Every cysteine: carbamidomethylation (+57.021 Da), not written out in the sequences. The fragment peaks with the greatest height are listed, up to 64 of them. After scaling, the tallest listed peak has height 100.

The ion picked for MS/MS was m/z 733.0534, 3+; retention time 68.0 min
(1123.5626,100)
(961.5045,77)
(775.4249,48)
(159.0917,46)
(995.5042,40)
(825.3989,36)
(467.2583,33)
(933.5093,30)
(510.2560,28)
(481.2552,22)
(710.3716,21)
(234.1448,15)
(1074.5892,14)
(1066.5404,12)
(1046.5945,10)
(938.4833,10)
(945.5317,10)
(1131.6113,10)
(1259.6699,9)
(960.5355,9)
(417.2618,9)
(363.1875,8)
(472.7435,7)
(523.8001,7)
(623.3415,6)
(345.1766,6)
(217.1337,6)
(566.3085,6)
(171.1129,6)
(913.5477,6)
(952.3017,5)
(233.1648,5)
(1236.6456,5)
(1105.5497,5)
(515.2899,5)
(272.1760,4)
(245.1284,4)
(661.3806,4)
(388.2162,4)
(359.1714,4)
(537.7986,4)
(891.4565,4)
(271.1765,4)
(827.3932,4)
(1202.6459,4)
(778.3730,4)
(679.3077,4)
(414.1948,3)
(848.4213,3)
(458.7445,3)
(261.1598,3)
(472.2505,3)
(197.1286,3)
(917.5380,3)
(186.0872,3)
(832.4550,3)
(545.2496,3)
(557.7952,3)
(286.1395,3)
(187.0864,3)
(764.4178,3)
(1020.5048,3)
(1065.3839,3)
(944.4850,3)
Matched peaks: immonium W (159.09) | IG internal (171.11) | GAG internal (186.09) | PF-28 internal (217.13) | a2 (233.16) | y2 (234.14) | PF internal (245.13) | b2 (261.16) | GLD internal (286.14) | y3-18 (345.18) | PFN internal (359.17) | y3 (363.19) | b6^2+ (388.22) | b3 (417.26) | b7-18^2+ (472.25) | b7-17^2+ (472.74) | b7^2+ (481.26) | y4 (510.26) | b8^2+ (537.80) | PFNW internal (545.25) | b9-17^2+ (557.80) | b9^2+ (566.31) | y5 (623.34) | b5 (661.38) | y6 (710.37) | b6 (775.42) | y7 (825.40) | a7 (933.51) | y8 (938.48) | b7-17 (944.49) | b7 (961.50) | y9 (995.50) | a8 (1046.59) | y10 (1066.54) | b8 (1074.59) | y11-18 (1105.55) | y11 (1123.56) | b9 (1131.61) | b10 (1202.65) | y12 (1236.65) | b11 (1259.67)
Best match: LFRPFNWIGAGLDSIFESK (secure, 99%)
Precursor error: +0.7 ppm; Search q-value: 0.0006; Observed mass: 2196.138 Da; Cleavage: one end was not made by the enzyme; Order not fixed by the main ion series: L1-F2, P4-F5, S18-K19

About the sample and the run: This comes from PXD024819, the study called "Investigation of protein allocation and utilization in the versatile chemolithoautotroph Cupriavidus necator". The sample comes from Cupriavidus necator H16. Sample conditions: strain: H16 (DSM 428); genome: GCA_000009285.2; material: whole cells; setting: chemostat steady state; medium: minimal medium, ammonium limitation (fructose carbon source); dilution rate: 0.20 per hour. The sample was digested using trypsin. Which instrument and fragmentation? Q Exactive HF and HCD.